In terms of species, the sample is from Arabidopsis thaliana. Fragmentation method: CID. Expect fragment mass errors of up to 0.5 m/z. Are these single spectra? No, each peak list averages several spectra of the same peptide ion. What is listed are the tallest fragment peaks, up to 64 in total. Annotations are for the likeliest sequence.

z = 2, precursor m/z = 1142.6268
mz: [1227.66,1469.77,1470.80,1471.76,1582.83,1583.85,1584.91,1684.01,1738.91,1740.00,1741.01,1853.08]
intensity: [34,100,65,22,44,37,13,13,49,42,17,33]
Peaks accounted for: 1469.77 -> y14 | 1470.80 -> y14 iso1 | 1582.83 -> y15 | 1583.85 -> y15 iso1 | 1684.01 -> b14 | 1738.91 -> y17 | 1740.00 -> y17 iso1
Shortlist:
#1 [iTRAQ8plex]-QIGVIGWGSQGPAQAQNLR: 60%